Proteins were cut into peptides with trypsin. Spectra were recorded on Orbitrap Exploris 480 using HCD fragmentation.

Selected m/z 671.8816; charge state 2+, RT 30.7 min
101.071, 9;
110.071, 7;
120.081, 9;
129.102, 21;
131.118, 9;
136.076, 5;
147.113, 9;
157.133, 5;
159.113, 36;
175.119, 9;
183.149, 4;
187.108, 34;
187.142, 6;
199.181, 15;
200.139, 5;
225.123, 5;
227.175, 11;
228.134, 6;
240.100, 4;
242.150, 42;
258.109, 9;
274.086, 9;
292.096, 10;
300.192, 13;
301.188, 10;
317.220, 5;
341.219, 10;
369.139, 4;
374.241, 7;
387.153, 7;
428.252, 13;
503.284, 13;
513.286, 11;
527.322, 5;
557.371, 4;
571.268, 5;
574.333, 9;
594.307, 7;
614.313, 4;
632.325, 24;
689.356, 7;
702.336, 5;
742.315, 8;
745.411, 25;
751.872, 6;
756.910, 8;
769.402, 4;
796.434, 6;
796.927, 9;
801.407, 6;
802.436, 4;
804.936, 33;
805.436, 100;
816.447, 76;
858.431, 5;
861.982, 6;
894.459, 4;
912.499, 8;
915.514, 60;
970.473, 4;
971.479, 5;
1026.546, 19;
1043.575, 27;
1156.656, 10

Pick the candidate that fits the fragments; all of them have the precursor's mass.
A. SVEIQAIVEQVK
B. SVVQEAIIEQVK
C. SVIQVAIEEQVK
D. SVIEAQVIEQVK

Answer: C

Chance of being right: 99%
Annotation: 147.113 -> y1, 374.241 -> y3, 503.284 -> y4, 632.325 -> y5, 745.411 -> y6, 816.447 -> y7, 915.514 -> y8, 1043.575 -> y9, 1156.656 -> y10, 187.108 -> b2, 300.192 -> b3, 428.252 -> b4, 527.322 -> b5, 129.102 -> y1-H2O, 614.313 -> y5-H2O, 1026.546 -> y9-NH3, 513.286 -> y9-H2O²⁺, 159.113 -> a2, 200.139 -> int(QV-CO), 228.134 -> int(QV), 240.100 -> int(EQ-H2O), 242.150 -> int(IQ), 258.109 -> int(EQ), 341.219 -> int(VIQ), 369.139 -> int(EEQ-H2O), 387.153 -> int(EEQ), 101.071 -> Imm-Q